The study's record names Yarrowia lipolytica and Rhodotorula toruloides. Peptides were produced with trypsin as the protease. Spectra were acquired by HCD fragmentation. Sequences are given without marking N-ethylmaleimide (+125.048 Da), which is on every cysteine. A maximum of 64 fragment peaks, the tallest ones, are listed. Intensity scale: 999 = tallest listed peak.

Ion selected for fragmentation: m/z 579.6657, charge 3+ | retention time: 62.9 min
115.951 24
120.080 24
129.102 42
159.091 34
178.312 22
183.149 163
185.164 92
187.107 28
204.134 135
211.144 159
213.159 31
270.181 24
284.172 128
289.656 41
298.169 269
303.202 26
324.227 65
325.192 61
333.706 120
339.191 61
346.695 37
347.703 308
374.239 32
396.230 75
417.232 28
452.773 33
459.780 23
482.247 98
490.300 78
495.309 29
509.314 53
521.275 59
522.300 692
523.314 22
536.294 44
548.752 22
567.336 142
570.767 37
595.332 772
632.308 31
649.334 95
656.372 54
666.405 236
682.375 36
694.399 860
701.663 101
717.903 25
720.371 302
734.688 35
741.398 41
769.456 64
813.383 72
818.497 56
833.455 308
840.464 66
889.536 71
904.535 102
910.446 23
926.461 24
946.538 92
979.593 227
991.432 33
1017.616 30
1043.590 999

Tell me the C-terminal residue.
Lysine (K)

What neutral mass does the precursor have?
That works out to 1735.975 Da: (m/z − 1.00728) × 3.

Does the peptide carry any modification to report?
Reportable modification: yes; oxidation on M13.

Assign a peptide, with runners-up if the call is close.
GRPGNLVPLLAQM[+15.9949]AVGK (prob. 99%)

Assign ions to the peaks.
129.102: y1-H2O
183.149: int. PL-CO
185.164: int. LV-CO
187.107: y2-NH3
204.134: y2
211.144: int. PL
213.159: int. LV
289.656: b6-NH3++
298.169: b6++
303.202: y3
324.227: int. PLL
339.191: b7-NH3++
347.703: b7++
374.239: y4
396.230: b8++
417.232: y8++
452.773: b9++
482.247: b5
490.300: y10-CH4SO++
509.314: b10++
521.275: y5
522.300: y10++
567.336: a6
595.332: b6
632.308: y6-NH3
649.334: y6
656.372: y7-CH4SO
666.405: a7
682.375: b13++
694.399: b7
717.903: b14++
720.371: y7
769.456: y8-CH4SO
833.455: y8
904.535: b9
946.538: y9
979.593: y10-CH4SO
1017.616: b10
1043.590: y10